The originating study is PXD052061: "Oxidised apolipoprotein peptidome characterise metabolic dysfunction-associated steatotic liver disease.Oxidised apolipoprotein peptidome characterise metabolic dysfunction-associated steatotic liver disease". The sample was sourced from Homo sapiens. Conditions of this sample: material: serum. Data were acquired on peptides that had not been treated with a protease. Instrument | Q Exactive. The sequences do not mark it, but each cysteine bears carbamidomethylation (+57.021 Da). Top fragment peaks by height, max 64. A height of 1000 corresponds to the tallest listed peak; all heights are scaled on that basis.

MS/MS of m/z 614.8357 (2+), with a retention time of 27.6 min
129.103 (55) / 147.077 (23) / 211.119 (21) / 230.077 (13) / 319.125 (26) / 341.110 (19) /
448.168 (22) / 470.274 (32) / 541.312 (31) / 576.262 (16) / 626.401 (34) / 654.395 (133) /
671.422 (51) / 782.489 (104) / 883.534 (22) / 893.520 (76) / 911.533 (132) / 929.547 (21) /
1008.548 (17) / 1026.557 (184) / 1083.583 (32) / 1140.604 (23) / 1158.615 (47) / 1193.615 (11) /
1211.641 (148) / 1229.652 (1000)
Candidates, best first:
- ARLEALKENGGA (prob. 0.99)
PTMs: none
Formula: C51H89N17O18
Theoretical neutral mass: 1227.6571 Da
Precursor error: -0.2 ppm
Backbone bonds with an ion: 6 of 11
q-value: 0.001
Source protein: Apolipoprotein A-I (APOA1, P02647)
Protein's organism: Homo sapiens
Neutral mass: 1227.657 Da
Residues whose order the peaks leave open: A1-E4, N9-G10, G11-A12
Marked peaks: 147.077 = y_2+, 470.274 = b_4+, 541.312 = b_5+, 654.395 = b_6+, 782.489 = b_7+, 911.533 = b_8+, 1140.604 = y_11-NH3+, 211.119 = b_2-NH3+, 893.520 = b_8-H2O+, 1008.548 = b_9-NH3+, 626.401 = a_6+, 883.534 = a_8+